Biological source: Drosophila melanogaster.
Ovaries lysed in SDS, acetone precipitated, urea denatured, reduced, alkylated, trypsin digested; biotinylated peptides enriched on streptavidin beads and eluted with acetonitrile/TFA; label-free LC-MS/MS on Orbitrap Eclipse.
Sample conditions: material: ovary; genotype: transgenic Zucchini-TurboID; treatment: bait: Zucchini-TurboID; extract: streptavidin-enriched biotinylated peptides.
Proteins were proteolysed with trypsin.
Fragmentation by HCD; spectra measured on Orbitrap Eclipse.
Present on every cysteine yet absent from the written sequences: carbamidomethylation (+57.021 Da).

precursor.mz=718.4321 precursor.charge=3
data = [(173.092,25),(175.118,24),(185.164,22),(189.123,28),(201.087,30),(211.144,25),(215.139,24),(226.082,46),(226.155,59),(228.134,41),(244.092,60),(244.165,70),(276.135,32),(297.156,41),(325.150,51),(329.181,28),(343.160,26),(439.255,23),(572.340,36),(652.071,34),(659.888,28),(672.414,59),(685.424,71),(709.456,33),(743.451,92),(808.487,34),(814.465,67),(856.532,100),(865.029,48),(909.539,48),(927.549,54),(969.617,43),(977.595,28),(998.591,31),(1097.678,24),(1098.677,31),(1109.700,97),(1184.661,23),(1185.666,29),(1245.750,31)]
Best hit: AEPKLVTAVFQILAAQLKGR (90%)
Modified residues: none
Molecular formula: C99H169N27O26
Error: +0.6 ppm
Bond coverage: 8 of 19
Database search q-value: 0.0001
Neutral mass: 2152.274 Da
Order not fixed by the main ion series: A1-E2, P3-V9, A15-G19
Ions assigned:
175.118 → y1 +R
672.414 → y6
743.451 → y7 +A
856.532 → y8 +L
969.617 → y9 +I
1097.678 → y10 +Q
201.087 → b2 +AE
909.539 → b9
1184.661 → b11 +FQ
173.092 → a2
1098.677 → y10 M+1
1185.666 → b11 M+1